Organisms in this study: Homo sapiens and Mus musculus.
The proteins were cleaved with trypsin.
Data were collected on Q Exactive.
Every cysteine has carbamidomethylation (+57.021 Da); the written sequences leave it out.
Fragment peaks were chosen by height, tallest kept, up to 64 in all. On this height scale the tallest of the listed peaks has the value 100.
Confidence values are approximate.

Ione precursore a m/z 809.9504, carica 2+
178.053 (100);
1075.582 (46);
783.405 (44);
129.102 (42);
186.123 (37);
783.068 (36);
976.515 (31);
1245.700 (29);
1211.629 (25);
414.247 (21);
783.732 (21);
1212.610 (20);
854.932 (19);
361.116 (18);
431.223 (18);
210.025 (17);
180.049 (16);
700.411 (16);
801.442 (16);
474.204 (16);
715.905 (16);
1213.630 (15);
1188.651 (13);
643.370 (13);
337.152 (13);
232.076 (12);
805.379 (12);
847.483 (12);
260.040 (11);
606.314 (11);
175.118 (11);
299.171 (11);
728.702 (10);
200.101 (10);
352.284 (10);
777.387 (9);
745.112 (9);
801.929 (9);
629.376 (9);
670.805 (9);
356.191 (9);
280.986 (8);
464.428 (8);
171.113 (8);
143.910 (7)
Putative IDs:
1. STGKGIVEFASKPAAR, very strong
Elemental formula: C71H119N21O22
Calculated monoisotopic mass: 1617.8839 Da
Error: +1.5 ppm
Intensity explained: 30%
Backbone bonds with an ion: 10 of 15
Peak identities: y1 (175.118), b4-H2O (356.191), y4 (414.247), b5 (431.223), y6 (629.376), b7 (643.370), y7 (700.411), y14^2+ (715.905), p-NH3^2+ (801.442), y8 (847.483), y9 (976.515), y10 (1075.582), y11 (1188.651), y12 (1245.700)